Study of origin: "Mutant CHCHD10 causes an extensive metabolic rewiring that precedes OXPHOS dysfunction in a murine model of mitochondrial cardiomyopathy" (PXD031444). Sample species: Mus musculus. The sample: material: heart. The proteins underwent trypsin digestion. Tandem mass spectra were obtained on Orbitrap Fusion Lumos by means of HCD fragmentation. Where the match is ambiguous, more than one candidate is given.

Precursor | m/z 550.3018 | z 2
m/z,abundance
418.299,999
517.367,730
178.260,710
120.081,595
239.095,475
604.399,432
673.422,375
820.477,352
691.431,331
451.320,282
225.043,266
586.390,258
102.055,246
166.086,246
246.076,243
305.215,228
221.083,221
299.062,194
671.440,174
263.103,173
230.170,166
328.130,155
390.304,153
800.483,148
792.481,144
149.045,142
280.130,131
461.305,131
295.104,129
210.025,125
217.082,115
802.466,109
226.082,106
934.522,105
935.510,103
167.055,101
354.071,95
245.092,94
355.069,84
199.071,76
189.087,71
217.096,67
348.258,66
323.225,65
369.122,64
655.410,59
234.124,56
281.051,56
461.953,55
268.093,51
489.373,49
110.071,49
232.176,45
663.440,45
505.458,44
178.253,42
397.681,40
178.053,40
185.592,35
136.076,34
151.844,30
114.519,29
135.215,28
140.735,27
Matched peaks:
- y1, 166.086
- y2, 280.130
- b1, 418.299
- b2, 517.367
- b3, 604.399
- b4, 691.431
- b5, 820.477
- b6, 934.522
- y2-NH3, 263.103
- b3-H2O, 586.390
- b4-H2O, 673.422
- b5-H2O, 802.466
- a1, 390.304
- a2, 489.373
- a4, 663.440
- a5, 792.481
- int(SE-CO), 189.087
- int(SE-H2O), 199.071
- int(SE), 217.082
- imm(E), 102.055
- imm(F), 120.081
- tag ion, 305.215
Plausible peptides: {"[TMTpro]-LVSSENF": "confident, 99%"}
PTMs: a TMTpro tag on the N-terminus; Theoretical neutral mass: 1098.5882 Da; Matched intensity: 54%; Bond coverage: 6 of 6; Protein: Fatty acid-binding protein, adipocyte (Fabp4, P04117); Taxon: Mus musculus